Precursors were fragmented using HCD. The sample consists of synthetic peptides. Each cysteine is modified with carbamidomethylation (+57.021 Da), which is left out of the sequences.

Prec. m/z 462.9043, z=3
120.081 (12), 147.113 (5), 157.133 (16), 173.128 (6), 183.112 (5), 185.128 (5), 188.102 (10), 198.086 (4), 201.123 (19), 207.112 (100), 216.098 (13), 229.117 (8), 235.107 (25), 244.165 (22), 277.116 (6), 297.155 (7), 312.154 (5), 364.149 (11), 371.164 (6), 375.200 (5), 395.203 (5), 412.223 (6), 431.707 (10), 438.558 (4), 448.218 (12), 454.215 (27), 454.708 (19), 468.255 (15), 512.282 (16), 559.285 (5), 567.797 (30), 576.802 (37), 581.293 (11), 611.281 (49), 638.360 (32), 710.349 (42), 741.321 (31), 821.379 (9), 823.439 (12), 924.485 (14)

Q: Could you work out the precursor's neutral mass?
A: The expression (m/z − 1.00728) × 3 evaluates to 1385.691 Da.

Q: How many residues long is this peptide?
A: 13 residues long.

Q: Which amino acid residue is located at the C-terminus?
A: Lysine, K.

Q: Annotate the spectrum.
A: y1 (147.113) | y2 (244.165) | y4 (468.255) | y6 (638.360) | y8 (823.439) | y8^2+ (412.223) | y9 (924.485) | y10^2+ (512.282) | y11^2+ (576.802) | b2 (235.107) | b3 (364.149) | y7-17^2+ (375.200) | y11-18^2+ (567.797) | a2 (207.112) | int(VT-28) (173.128) | int(VT-18) (183.112) | int(VT) (201.123) | int(EV) (229.117) | int(FE) (277.116) | int(GLSH) (395.203) | F immonium (120.081)

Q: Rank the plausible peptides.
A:
* SFEVTGQGLSHPK (near certain, 99%)

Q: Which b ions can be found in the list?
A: b2 and b3.

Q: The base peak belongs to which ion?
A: The peak at m/z 207.112 is the ion a2, which here means the first 2 residues (SF), charge 1+, minus CO.

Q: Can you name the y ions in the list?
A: y1, y2, y4, y6, y8, y9, y10 and y11.